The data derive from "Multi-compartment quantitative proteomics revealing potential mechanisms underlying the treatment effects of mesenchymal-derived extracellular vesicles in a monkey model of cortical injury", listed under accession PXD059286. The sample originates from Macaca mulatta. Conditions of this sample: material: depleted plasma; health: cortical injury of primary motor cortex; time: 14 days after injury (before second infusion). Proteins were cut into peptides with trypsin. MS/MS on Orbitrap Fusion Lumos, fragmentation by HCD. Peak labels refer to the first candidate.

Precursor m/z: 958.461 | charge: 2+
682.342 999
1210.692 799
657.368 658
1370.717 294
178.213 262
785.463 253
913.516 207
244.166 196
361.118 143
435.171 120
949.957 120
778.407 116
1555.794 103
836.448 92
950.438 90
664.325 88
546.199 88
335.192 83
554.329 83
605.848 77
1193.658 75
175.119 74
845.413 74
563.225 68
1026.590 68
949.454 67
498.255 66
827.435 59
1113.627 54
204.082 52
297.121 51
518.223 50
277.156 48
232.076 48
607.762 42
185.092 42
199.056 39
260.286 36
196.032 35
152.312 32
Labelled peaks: 175.12 is y1, 185.09 is internal PS, 204.08 is a2, 232.08 is b2, 361.12 is b3, 546.20 is b5, 554.33 is internal PSLQK, 605.85 is y11(2+), 657.37 is y6, 778.41 is y14(2+), 785.46 is y7, 913.52 is y8, 949.45 is precursor-18(2+), 949.96 is precursor-17(2+), 1026.59 is y9, 1113.63 is y10, 1193.66 is y11-17, 1210.69 is y11, 1370.72 is y12, 1555.79 is y14
Leading candidate: C[Carbamidomethyl]AEGQC[Carbamidomethyl]PSLQKPSGQLR, probability 0.99
Elemental formula: C77H130N26O27S2; Protein match: Complement C3 (LOC714514, A0A5F7ZKP5); Location: 1597-1613; Protein's organism: Macaca mulatta; Neutral mass: 1914.907 Da; Stretches of unproven order: C1-A2, G4-Q5, P12-L16